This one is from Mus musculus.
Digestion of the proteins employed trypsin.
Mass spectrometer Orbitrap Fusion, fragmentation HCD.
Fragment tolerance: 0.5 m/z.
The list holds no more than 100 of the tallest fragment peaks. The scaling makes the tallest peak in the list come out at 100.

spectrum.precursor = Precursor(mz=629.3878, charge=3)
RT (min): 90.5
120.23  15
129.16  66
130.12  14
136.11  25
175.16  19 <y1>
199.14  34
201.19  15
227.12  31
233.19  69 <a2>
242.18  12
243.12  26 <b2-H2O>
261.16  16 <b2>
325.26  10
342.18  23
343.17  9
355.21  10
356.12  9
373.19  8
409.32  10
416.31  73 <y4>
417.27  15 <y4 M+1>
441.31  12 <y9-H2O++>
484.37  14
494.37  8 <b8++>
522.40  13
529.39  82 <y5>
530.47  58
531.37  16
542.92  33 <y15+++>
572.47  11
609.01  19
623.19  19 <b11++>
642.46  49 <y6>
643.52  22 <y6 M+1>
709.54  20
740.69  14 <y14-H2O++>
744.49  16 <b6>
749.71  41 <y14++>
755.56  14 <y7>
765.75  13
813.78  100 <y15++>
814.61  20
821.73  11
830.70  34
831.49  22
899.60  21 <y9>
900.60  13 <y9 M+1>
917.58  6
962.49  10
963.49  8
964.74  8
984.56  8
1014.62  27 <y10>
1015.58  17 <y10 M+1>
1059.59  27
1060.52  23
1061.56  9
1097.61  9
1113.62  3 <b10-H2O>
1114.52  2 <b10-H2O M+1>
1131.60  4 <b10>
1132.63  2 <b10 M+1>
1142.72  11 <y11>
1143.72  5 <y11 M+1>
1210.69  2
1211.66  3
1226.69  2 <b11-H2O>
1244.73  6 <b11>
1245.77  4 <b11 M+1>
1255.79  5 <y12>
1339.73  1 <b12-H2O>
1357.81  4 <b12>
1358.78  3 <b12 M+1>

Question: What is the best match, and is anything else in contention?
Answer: FIKELLKDGSLLIGALR, probability 99%

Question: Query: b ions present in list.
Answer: b2, b6, b8, b10, b11 and b12.

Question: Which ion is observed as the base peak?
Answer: The peak at m/z 813.78 is assigned to y15++, which represents the last 15 residues (KELLKDGSLLIGALR), charge 2+.

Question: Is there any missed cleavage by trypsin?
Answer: The chain stayed uncut after K3 and K7, which makes 2.